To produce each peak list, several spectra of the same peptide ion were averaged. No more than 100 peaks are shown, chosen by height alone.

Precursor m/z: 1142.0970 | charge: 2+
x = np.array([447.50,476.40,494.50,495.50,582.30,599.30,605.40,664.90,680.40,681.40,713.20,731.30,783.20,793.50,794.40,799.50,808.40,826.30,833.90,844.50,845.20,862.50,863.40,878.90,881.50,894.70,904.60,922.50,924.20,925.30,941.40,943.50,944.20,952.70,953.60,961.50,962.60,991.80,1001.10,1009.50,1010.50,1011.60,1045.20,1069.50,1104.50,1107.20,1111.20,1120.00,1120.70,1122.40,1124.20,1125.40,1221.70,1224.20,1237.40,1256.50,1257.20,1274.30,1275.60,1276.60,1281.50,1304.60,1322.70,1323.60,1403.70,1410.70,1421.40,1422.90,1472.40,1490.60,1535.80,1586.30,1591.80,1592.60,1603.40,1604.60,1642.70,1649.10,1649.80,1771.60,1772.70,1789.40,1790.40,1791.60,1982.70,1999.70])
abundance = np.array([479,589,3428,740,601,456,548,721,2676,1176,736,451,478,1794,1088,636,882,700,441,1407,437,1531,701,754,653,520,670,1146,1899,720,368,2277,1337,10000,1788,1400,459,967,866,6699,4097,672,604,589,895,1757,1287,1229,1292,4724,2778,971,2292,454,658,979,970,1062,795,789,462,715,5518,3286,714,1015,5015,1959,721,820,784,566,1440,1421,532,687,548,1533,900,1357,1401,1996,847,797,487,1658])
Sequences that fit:
* TYDGPTGGIVTVLSELGEPIHK (99%)
Mods: none
Calculated monoisotopic mass: 2282.1794 Da
Explained intensity: 61%
Protein match: Fatty acid synthase subunit beta (fas1, Q9UUG0)
Organism: Schizosaccharomyces pombe
Residues the ladder does not order: T1-D3, P5-T6, G8-I9, G17-E18, P19-K22
Annotated peaks: 476.40 y4-H2O, 494.50 y4, 495.50 y4 iso1, 605.40 y5-H2O, 680.40 y6, 681.40 y6 iso1, 731.30 b8-H2O, 793.50 y7, 794.40 y7 iso1, 844.50 b9-H2O, 862.50 b9, 863.40 b9 iso1, 904.60 y8-H2O, 922.50 y8, 924.20 y18 2+, 943.50 b10-H2O, 952.70 y19 2+, 961.50 b10, 962.60 b10 iso1, 1001.10 y20-H2O 2+, 1009.50 y9, 1010.50 y9 iso1, 1104.50 y10-H2O, 1122.40 y10, 1221.70 y11, 1256.50 b13-H2O, 1304.60 y12-H2O, 1322.70 y12, 1323.60 y12 iso1, 1403.70 y13-H2O, 1421.40 y13, 1490.60 b15, 1591.80 y15, 1642.70 b17-H2O, 1649.10 y16

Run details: Sampled organism(s): Schizosaccharomyces pombe. Fragmentation | CID. MS2 resolution: low (0.5 m/z tolerance).